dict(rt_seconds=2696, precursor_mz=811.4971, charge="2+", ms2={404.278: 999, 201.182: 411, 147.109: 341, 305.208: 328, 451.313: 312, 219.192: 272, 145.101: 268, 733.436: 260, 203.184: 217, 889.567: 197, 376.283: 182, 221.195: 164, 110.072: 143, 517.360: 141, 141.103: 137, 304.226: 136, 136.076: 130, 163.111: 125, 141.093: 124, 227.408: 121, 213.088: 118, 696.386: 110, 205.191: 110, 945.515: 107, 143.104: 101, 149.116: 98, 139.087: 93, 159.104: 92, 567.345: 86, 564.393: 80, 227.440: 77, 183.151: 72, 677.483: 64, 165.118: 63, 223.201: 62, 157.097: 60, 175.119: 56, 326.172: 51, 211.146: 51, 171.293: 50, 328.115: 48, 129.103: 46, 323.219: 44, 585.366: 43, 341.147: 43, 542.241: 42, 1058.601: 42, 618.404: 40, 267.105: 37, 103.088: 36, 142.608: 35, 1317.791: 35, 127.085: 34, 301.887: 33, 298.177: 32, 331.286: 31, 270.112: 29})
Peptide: (itraq8)-VITDPDILK(itraq8)
Conf.: firm
Elemental formula: C60[13C]14H128N16[15N]2O21
Calculated monoisotopic mass: 1620.9912 Da
Error: -7.1 ppm
Share of listed intensity explained: 38%
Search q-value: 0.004
Organism: Capra hircus
Marked peaks:
- whole tag, 305.21
- a(1), 376.28
- b(1), 404.28
- y(1), 451.31
- b(2), 517.36
- y(2), 564.39
- b(3), 618.40
- y(3), 677.48
- b(4), 733.44
- y(5), 889.57
- b(6), 945.52
- b(7), 1058.60

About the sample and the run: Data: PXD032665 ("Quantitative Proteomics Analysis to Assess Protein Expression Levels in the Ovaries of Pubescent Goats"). Sample organism: Capra hircus. The sample: strain: Anhui white goat; material: ovary; itraq mix: prepubertal and pubertal ovaries. The protease used was trypsin. Recorded on Q Exactive HF.